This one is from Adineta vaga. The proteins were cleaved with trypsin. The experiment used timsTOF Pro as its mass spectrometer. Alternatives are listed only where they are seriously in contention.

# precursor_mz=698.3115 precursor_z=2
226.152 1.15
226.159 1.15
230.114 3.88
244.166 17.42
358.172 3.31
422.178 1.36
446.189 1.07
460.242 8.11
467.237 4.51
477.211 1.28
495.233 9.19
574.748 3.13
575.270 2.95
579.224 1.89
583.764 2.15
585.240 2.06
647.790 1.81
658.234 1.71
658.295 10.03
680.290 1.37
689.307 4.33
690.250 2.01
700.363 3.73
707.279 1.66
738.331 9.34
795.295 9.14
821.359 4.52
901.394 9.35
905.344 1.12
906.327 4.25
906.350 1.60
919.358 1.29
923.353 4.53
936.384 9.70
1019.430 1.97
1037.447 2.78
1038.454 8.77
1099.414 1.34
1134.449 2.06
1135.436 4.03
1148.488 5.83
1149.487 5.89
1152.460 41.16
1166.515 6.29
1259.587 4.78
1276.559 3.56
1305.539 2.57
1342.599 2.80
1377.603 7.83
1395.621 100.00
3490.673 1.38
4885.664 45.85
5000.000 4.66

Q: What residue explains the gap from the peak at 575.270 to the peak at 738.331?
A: The gap equals 163.061 and corresponds to tyrosine (Y), which has a residue mass of 163.063.

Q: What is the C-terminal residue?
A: Lysine (K)

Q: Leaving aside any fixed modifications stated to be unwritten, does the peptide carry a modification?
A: No, none to report.

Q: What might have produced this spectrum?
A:
- TQQHYYDTDPK | almost certain, 99%

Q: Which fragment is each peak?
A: y2 = 244.166, y4 = 460.242, y5 = 575.270, y6 = 738.331, y7 = 901.394, y8 = 1038.454, y9 = 1166.515, y9 2+ = 583.764, y10 2+ = 647.790, b2 = 230.114, b3 = 358.172, b4 = 495.233, b5 = 658.295, b6 = 821.359, b7 = 936.384, b9 = 1152.460, y9-NH3 = 1149.487, y10-H2O = 1276.559, b7-NH3 = 919.358, b8-H2O = 1019.430, b9-H2O = 1134.449, b9-NH3 = 1135.436, a4 = 467.237, parent-H2O 2+ = 689.307, parent = 1395.621, int(HYYD) = 579.224

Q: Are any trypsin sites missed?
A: Zero.

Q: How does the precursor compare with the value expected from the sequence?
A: We calculate m/z 698.3124, so the error is -1.3 ppm.